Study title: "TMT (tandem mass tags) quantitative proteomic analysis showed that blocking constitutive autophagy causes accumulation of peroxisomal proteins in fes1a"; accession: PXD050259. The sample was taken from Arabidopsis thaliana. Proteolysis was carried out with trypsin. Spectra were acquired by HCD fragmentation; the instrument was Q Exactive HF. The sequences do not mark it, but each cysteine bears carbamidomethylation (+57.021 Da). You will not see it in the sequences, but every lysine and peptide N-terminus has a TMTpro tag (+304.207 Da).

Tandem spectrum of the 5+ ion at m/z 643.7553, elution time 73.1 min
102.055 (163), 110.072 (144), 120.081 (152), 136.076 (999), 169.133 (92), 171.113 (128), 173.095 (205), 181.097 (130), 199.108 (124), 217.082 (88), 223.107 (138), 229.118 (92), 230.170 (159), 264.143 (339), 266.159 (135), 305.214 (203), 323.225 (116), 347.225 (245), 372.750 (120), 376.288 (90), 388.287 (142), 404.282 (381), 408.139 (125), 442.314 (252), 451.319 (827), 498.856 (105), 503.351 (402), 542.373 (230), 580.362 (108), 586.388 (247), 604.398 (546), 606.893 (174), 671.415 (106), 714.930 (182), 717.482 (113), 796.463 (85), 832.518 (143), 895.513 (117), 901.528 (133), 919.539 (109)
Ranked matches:
- VVTIDSYEDVPTYSEESLKK (prob. 0.99)
Modifications: only the fixed ones
Calculated mass: 3213.7478 Da
Intensity explained: 73%
Backbone bonds with an ion: 14 of 19
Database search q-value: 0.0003
Measured neutral mass: 3213.740 Da
Order not fixed by the main ion series: D5-S6, Y7-V10, P11-T12
Fragment annotation: 102.055: imm(E) | 136.076: imm(Y) | 171.113: int. PT-CO | 181.097: int. PT-H2O | 199.108: int. PT | 217.082: int. SE | 229.118: int. ID | 305.214: intact tag | 376.288: a1 | 404.282: b1 | 408.139: int. YED | 442.314: y2²⁺ | 451.319: y1 | 498.856: y3²⁺ | 503.351: b2 | 542.373: y4²⁺ | 586.388: b3-H2O | 604.398: b3 | 606.893: y5²⁺ | 671.415: y6²⁺ | 714.930: y7²⁺ | 717.482: b4 | 796.463: y8²⁺ | 895.513: y10²⁺ | 901.528: b6-H2O | 919.539: b6